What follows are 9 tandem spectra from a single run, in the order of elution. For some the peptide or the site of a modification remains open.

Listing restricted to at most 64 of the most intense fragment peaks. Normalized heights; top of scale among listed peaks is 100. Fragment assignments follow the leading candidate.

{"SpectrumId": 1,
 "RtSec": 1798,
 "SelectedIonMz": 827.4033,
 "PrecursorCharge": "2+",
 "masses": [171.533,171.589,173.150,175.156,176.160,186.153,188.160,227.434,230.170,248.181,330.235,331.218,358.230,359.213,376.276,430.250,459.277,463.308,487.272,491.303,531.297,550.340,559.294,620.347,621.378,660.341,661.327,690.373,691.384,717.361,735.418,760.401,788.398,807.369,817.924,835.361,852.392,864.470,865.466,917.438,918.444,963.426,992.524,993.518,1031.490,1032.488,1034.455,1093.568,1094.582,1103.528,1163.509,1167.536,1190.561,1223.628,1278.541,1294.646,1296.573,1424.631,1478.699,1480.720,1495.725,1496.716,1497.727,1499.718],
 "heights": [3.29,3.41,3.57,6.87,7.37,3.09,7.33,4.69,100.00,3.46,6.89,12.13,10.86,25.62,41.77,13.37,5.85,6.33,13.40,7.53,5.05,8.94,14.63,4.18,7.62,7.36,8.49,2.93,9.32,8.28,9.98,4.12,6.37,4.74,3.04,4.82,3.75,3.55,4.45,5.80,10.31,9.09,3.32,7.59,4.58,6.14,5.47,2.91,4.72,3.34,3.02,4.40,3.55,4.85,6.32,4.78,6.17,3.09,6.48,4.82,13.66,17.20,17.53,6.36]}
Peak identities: cleaved tag = 230.170, a1 = 330.235, b1 = 358.230, y1 = 376.276, a2 = 459.277, b2 = 487.272, y2 = 491.303, y3 = 620.347, y4 = 691.384, a4 = 807.369, b4 = 835.361, b5 = 963.426, b6 = 1034.455, b7 = 1163.509, y7 = 1167.536, b8 = 1278.541, y8 = 1296.573
Ranked matches: {"[+229.1629]-QEC[+71.0371]C[+71.0371]QAEDK[+229.1629]": 0.90}

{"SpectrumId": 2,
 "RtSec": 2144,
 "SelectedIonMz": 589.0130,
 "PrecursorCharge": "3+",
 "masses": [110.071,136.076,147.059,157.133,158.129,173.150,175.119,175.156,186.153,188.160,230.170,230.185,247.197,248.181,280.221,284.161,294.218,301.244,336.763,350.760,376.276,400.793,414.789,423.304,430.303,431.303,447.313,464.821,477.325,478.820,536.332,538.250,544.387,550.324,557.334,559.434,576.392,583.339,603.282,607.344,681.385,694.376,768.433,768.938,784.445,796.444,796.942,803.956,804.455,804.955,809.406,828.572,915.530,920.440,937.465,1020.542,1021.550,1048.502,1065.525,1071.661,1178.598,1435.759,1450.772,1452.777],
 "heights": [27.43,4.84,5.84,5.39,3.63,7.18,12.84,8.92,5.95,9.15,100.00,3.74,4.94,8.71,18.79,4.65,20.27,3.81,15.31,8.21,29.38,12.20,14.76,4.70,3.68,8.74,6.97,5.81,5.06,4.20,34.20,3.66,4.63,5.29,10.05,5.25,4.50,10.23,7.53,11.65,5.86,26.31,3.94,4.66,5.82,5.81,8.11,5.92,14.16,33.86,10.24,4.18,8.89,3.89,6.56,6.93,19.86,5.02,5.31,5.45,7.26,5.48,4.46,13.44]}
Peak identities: cleaved tag = 230.170, b1++ = 294.218, b2++ = 350.760, y1 = 376.276, b3++ = 414.789, b4++ = 478.820, b5++ = 536.332, y2 = 550.324, a1 = 559.434, prec-NH3+++ = 583.339, y3 = 607.344, y4 = 694.376, y5 = 809.406, b3 = 828.572, y6-NH3 = 920.440, y6 = 937.465, y7-NH3 = 1048.502, y7 = 1065.525, b5 = 1071.661, y8 = 1178.598
Ranked matches: {"[+229.1629]-K[+229.1629]IQQDSGC[+71.0371]K[+229.1629]": 0.90}

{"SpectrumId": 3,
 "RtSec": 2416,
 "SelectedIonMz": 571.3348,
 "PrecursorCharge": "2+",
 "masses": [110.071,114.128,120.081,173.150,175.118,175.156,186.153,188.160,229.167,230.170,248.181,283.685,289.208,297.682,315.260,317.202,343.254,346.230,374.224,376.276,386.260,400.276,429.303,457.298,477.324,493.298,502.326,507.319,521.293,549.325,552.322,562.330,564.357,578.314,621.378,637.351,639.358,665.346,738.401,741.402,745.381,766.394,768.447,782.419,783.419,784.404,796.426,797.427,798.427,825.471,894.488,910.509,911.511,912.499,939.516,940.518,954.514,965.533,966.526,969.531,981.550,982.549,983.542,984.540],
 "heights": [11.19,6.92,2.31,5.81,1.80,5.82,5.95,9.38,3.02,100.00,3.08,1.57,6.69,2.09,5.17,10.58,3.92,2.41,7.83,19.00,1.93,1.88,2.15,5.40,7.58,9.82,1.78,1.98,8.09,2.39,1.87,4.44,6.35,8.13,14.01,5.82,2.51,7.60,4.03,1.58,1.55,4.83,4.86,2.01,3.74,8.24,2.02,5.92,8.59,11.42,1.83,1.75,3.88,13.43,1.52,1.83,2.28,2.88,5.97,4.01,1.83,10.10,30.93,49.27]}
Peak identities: imm. F = 120.081, cleaved tag = 230.170, a1 = 289.208, b1 = 317.202, a2 = 346.230, b2 = 374.224, y1 = 376.276, y2 = 477.324, a3 = 493.298, b3 = 521.293, prec-H2O++ = 562.330, y3 = 564.357, b4 = 578.314, y4 = 621.378, a5 = 637.351, b5 = 665.346, a6 = 738.401, b6 = 766.394, y5 = 768.447, y6 = 825.471
Ranked matches: {"(+229.16)-SGFGSTK(+229.16)": 0.99}
Theoretical neutral mass: 1140.6545 Da | Mass error: +0.5 ppm | Explained intensity: 49% | Backbone bonds with an ion: 6 of 6 | Residues whose order the peaks leave open: none

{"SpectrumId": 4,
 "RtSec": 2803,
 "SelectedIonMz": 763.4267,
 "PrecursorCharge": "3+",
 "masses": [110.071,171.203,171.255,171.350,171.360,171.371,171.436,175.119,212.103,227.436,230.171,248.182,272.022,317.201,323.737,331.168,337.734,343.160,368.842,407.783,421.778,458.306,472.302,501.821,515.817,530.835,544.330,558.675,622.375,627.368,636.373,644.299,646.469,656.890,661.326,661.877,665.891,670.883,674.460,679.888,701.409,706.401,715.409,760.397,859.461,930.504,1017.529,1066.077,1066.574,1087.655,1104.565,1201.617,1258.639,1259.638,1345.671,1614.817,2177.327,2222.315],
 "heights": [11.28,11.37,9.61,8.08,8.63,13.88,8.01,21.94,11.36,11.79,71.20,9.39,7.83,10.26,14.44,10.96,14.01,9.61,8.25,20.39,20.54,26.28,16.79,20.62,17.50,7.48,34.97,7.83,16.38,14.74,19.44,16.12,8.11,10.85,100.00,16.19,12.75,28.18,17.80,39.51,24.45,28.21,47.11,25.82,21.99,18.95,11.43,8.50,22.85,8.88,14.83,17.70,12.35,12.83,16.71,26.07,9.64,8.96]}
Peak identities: y1 = 175.119, int(PN) = 212.103, cleaved tag = 230.171, b1 = 317.201, y6++ = 331.168, b2++ = 337.734, int(TSGP) = 343.160, b4++ = 421.778, b5++ = 472.302, b6++ = 515.817, b7++ = 544.330, b9-H2O++ = 627.368, b9++ = 636.373, y6-NH3 = 644.299, a2 = 646.469, y6 = 661.326, b10-H2O++ = 670.883, b2 = 674.460, b10++ = 679.888, b11-H2O++ = 706.401, b11++ = 715.409, y7 = 760.397, y8 = 859.461, y9 = 930.504, y10 = 1017.529, b7 = 1087.655, y11 = 1104.565, y12 = 1201.617, y13 = 1258.639, y13 iso1 = 1259.638, y14 = 1345.671, y17 = 1614.817
Ranked matches: {"(+229.16)-SK(+229.16)PATSGPSSAVVPNTSSR": 0.99}
Theoretical neutral mass: 2287.2538 Da | Mass error: +2.0 ppm | Explained intensity: 69% | Backbone bonds with an ion: 13 of 18 | Residues whose order the peaks leave open: P3-A4, P14-S18

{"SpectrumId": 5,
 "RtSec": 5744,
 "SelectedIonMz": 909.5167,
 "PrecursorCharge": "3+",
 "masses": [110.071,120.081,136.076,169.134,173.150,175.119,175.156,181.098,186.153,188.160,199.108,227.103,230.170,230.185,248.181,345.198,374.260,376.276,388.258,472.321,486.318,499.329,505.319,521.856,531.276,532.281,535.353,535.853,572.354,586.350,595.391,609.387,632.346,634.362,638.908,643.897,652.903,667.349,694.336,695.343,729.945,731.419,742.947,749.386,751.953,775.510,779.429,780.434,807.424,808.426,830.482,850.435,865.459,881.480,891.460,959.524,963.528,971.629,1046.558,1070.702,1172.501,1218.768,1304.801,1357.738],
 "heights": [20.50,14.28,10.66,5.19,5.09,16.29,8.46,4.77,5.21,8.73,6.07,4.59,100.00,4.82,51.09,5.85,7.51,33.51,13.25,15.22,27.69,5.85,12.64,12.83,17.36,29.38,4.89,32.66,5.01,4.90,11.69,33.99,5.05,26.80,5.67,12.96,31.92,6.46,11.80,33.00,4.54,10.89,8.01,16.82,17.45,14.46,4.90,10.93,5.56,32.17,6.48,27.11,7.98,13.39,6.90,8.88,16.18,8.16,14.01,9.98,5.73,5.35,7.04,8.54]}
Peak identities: imm. F = 120.081, cleaved tag = 230.170, y1 = 376.276, b3++ = 388.258, b5++ = 486.318, y2 = 505.319, b6++ = 535.853, b7++ = 609.387, y3 = 634.362, b8-H2O++ = 643.897, b8++ = 652.903, b10-H2O++ = 742.947, y4 = 749.386, b10++ = 751.953, b3 = 775.510, y5 = 850.435, y6 = 963.528, b5 = 971.629, y7-CH4SO = 1046.558, b6 = 1070.702, b8 = 1304.801, y10-CH4SO = 1357.738
Ranked matches: {"(+229.16)-STK(+229.16)PVVFSPTLM(+15.99)LTDEEK(+229.16) with an M+1 precursor": 0.99}
Theoretical neutral mass: 2724.5228 Da | Explained intensity: 52% | Backbone bonds with an ion: 12 of 17 | Residues whose order the peaks leave open: S1-K3, P4-V5, P9-T10, L11-M12

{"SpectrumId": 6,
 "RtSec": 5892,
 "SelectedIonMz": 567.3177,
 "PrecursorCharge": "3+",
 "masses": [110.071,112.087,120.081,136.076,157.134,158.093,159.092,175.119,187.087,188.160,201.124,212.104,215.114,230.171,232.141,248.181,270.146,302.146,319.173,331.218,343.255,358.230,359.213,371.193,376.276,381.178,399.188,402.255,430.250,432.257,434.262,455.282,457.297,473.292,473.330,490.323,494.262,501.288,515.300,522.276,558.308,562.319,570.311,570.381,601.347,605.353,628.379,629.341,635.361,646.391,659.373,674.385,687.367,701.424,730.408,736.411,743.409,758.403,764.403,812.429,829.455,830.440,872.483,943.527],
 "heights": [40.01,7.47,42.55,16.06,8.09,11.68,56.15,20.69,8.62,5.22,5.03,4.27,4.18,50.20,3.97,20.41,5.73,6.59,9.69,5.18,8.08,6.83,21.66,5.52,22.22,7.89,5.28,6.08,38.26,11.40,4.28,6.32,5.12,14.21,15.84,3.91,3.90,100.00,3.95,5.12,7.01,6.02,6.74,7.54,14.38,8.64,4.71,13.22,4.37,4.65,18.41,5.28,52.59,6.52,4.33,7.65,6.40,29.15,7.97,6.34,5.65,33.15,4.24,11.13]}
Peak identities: imm. R-NH3 = 112.087, y1-NH3 = 158.093, imm. W = 159.092, y1 = 175.119, int(IS) = 201.124, y2-NH3 = 215.114, cleaved tag = 230.171, y2 = 232.141, y3-NH3 = 302.146, y3 = 319.173, a1 = 331.218, b1 = 359.213, a2 = 402.255, b2 = 430.250, y4 = 432.257, a3 = 473.292, b3 = 501.288, y5-H2O = 515.300, y6-H2O = 628.379, y6 = 646.391, a4 = 659.373, b4 = 687.367, a5 = 730.408, y7-NH3 = 743.409, b5 = 758.403, y8-NH3 = 812.429, y8 = 829.455
Ranked matches: {"(+229.16)-EAAWAIS(-18.01)NLTISGR": 0.80, "(+229.16)-EAAWAISNLT(-18.01)ISGR": 0.10}

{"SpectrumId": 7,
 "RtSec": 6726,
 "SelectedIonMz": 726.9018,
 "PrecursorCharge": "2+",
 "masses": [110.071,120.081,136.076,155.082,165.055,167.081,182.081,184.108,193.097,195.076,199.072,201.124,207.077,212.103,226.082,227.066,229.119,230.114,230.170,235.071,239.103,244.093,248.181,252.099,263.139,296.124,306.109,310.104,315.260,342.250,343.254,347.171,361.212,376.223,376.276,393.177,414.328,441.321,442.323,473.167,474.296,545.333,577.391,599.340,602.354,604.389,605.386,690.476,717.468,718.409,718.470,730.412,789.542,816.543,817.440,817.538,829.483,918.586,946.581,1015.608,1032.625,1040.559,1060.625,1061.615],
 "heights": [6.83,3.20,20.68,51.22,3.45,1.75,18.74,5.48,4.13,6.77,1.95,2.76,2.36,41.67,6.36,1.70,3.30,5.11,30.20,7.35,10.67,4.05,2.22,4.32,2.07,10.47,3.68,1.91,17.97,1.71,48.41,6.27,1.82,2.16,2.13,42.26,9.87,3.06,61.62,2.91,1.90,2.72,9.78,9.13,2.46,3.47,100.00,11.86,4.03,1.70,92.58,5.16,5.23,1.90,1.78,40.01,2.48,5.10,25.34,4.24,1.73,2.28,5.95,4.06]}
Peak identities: imm. Y = 136.076, int(PG) = 155.082, y1 = 182.081, int(NP-CO) = 184.108, int(VE-CO) = 201.124, int(NP) = 212.103, int(EN-H2O) = 226.082, int(VE) = 229.119, cleaved tag = 230.170, y2 = 239.103, int(EN) = 244.093, int(VY) = 263.139, y3 = 296.124, a1 = 315.260, b1 = 343.254, int(VYL) = 376.223, y4 = 393.177, a2 = 414.328, b2 = 442.323, a3 = 577.391, b3 = 605.386, a4 = 690.476, b4 = 718.470, a5 = 789.542, b5 = 817.538, a6 = 918.586, b6 = 946.581, a7 = 1032.625, b7 = 1060.625
Ranked matches: {"(+229.16)-LVYLVENPGGY": 0.99}
Theoretical neutral mass: 1451.7863 Da | Mass error: +1.9 ppm | Explained intensity: 85% | Backbone bonds with an ion: 10 of 10 | Residues whose order the peaks leave open: none

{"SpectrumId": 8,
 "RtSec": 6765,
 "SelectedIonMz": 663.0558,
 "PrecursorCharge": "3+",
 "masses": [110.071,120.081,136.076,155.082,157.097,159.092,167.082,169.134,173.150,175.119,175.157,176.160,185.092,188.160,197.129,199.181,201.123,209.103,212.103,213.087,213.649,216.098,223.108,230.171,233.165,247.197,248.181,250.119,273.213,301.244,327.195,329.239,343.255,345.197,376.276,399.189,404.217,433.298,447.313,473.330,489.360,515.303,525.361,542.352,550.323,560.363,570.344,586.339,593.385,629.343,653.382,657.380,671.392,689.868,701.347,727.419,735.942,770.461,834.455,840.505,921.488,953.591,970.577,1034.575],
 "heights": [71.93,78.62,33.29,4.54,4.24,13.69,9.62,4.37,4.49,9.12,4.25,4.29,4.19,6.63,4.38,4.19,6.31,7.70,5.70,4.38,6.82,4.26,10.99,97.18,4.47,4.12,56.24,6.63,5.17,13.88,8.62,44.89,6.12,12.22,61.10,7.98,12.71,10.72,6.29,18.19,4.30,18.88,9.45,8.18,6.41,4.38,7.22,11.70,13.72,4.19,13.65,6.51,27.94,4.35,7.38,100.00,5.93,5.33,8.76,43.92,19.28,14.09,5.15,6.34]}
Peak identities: imm. Y = 136.076, int(SP-CO) = 157.097, int(SP-H2O) = 167.082, int(PV-CO) = 169.134, int(SP) = 185.092, int(PV) = 197.129, int(LS) = 201.123, cleaved tag = 230.171, a1 = 301.244, y4-H2O++ = 327.195, b1 = 329.239, y1 = 376.276, int(PVSD) = 399.189, y2 = 473.330, b3 = 525.361, y3-H2O = 542.352, y3 = 560.363, y4-H2O = 653.382, prec-NH3+++ = 657.380, y4 = 671.392, b5 = 727.419, y5 = 834.455, b6 = 840.505, y6 = 921.488, b7 = 953.591, y7 = 1034.575
Ranked matches: {"(+229.16)-VPVSDLLLSYE(-18.01)SPK(+229.16)": 0.65, "(+229.16)-VPVSDLLLSYES(-18.01)PK(+229.16)": 0.20}

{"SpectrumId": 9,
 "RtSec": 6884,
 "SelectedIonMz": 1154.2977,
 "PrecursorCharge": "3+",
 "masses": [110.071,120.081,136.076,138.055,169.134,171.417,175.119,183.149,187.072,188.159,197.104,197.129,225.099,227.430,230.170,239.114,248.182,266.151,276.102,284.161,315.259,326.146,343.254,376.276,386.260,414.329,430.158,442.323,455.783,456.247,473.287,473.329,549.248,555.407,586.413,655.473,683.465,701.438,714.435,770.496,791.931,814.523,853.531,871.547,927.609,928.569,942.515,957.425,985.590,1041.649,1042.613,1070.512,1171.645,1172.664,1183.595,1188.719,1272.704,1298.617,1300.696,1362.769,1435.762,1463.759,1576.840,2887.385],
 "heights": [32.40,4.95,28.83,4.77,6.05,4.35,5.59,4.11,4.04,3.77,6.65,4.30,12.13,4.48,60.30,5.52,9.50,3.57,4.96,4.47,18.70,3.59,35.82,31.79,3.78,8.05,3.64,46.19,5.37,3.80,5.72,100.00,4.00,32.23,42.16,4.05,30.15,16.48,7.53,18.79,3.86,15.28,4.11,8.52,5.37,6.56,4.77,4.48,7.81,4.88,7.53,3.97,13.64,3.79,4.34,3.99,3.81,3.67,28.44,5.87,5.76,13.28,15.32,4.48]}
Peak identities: imm. H = 110.071, imm. F = 120.081, imm. Y = 136.076, int(PV-CO) = 169.134, int(GE) = 187.072, int(SH-CO) = 197.104, int(PV) = 197.129, int(SH) = 225.099, cleaved tag = 230.170, int(HT) = 239.114, int(PVS-H2O) = 266.151, int(TC[+71.0371]) = 276.102, int(PVS) = 284.161, a1 = 315.259, int(SHT) = 326.146, b1 = 343.254, y1 = 376.276, a2 = 414.329, b2 = 442.323, int(NLLD) = 456.247, y2 = 473.329, int(C[+71.0371]FNL) = 549.248, b3 = 555.407, y3 = 586.413, a4 = 655.473, b4 = 683.465, y4 = 701.438, b5 = 770.496, y11-H2O++ = 791.931, y5 = 814.523, b6-H2O = 853.531, b6 = 871.547, y6 = 927.609, b7 = 928.569, y14++ = 942.515, b8 = 985.590, y7 = 1041.649, b9 = 1042.613, b10 = 1171.645, y8 = 1188.719, a11 = 1272.704, b11 = 1300.696, y9 = 1362.769, a12 = 1435.762, b12 = 1463.759, b13 = 1576.840
Ranked matches: {"[+229.1629]-LVIQSTGGGEEYLPVSHTC[+71.0371]FNLLDLPK[+229.1629] with an M+1 precursor": 0.90}

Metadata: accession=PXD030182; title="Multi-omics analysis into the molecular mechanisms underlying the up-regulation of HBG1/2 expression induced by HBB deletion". Biological source: Homo sapiens. Recorded for this sample: strain: HUDEP2; material: cells; mixed conditions: wild type and HBB knockout. Peptides were produced with trypsin as the protease. Fragmentation was carried out by HCD, with LTQ Orbitrap as the instrument.